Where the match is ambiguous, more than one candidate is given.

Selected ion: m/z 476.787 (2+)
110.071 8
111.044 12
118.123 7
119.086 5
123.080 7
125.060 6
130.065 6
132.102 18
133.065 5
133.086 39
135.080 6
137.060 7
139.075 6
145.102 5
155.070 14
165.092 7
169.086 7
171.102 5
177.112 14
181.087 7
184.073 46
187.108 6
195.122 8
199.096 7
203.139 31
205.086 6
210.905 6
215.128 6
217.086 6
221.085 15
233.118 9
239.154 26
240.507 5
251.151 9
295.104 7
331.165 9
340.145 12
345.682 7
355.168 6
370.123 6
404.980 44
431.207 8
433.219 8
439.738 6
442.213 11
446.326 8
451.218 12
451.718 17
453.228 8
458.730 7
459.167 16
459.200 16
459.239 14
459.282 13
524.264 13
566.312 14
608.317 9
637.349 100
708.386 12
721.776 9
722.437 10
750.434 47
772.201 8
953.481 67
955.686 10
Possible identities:
1) MHALLAIAL | secure, 99%
Calculated monoisotopic mass: 951.5576 Da; Explained intensity: 27%; Organism: Homo sapiens; Measured neutral mass: 951.559 Da; Residues the ladder does not order: M1-A3
Interpreted peaks: 110.071 immonium H; 132.102 y1; 203.139 y2; 340.145 b3; 453.228 b4; 566.312 b5; 637.349 b6; 722.437 a7; 750.434 b7

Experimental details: The sample is from Homo sapiens. Sample conditions: material: primary tumor tissue (colon); clinical group: colorectal adenocarcinoma; extract: HLA class I peptides (W6/32 immunoprecipitation). Note that the peptides were measured with no protease digestion. Run on Orbitrap Ascend.